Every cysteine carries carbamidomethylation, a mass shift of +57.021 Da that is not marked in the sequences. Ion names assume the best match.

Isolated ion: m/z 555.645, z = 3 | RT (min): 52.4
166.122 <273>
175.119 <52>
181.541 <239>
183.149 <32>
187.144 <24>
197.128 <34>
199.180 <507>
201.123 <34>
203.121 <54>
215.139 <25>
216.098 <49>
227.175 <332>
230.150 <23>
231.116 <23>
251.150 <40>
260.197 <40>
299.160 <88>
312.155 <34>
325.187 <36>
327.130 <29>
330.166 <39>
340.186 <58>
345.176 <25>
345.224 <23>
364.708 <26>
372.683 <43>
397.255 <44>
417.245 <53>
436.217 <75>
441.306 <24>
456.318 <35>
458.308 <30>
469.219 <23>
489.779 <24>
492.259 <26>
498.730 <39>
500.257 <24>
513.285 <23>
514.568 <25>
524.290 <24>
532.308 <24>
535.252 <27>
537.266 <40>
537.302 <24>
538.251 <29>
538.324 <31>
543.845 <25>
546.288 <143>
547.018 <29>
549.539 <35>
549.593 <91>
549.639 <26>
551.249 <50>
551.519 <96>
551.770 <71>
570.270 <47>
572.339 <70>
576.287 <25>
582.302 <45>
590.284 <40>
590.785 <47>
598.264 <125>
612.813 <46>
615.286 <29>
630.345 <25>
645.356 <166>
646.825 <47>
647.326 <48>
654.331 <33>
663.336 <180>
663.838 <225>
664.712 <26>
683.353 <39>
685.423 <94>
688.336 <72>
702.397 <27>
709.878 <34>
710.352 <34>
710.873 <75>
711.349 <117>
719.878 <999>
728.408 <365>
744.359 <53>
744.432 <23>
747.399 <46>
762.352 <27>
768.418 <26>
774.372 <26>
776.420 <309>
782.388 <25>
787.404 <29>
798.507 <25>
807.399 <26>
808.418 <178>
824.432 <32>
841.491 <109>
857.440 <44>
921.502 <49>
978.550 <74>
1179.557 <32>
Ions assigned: 260.197 y2 +LK, 397.255 y3 +H, 728.408 y6 +PSF, 364.708 y6++, 841.491 y7 +L, 978.550 y8 +H, 489.779 y8++, 612.813 y10++ +DM, 663.336 y11++ +T, 719.878 y12++ +L, 776.420 y13++ +L, 227.175 b2 +IL, 441.306 b4 +LT, 824.432 b7 +DMH, 654.331 y11-H2O++, 710.873 y12-H2O++, 538.324 b5-H2O, 199.180 a2, 549.639 p-H2O+++, 187.144 int(LT-CO), 197.128 int(LT-H2O), 215.139 int(LT), 251.150 int(HL), 312.155 int(LTD-H2O), 330.166 int(LTD), 469.219 int(PSFH), 582.302 int(PSFHL), 663.838 y11++ 13C
Top hit: ILLTDMHLPSFHLK - firm
Formula: C78H125N19O19S
Matched intensity: 49%
Backbone bonds with an ion: 9 of 13
Observed mass: 1663.913 Da

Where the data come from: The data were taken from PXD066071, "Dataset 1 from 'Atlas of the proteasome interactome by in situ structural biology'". Taxonomy: Homo sapiens. Digest: trypsin. Instrument for these spectra: Orbitrap Eclipse.